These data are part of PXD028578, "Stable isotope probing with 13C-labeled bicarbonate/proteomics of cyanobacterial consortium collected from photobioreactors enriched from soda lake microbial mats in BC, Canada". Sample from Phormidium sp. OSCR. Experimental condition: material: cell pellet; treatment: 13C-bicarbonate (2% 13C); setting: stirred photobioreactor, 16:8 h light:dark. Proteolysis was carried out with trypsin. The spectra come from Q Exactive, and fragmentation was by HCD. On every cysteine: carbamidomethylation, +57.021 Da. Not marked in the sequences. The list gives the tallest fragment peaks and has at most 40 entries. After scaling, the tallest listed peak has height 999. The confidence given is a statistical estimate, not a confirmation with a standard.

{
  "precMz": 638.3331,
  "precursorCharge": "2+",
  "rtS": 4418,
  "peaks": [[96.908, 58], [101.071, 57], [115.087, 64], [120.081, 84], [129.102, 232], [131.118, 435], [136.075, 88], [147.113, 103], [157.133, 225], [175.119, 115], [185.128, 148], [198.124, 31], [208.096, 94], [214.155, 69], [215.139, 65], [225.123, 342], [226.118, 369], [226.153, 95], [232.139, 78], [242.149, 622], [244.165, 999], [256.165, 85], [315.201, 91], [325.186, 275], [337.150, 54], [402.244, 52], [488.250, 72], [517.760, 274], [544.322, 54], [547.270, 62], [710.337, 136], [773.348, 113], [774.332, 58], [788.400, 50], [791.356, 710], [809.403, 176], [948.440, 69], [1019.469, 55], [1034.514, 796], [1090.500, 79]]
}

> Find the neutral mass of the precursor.
The value is 1274.652 Da, the product of (m/z − 1.00728) and 2.

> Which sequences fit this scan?
IQPQVYTSDPK (prob. 0.99)

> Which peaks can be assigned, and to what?
- 244.165: y2
- 1034.514: y9
- 242.149: b2
- 226.118: internal QP
- 225.123: b2-17
- 325.186: internal PQV
- 517.760: y9^2
- 129.102: y1-18
- 809.403: y7
- 710.337: y6
- 147.113: y1
- 226.153: y2-18
- 136.075: Y immonium
- 488.250: internal PQVY
- 214.155: a2
- 547.270: y5
- 101.071: Q immonium
- 198.124: internal QP-28

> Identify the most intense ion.
m/z 244.165 is y2: the last 2 residues (PK), charge 1+.

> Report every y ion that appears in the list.
y1, y2, y5, y6, y7 and y9.

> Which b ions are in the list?
b2.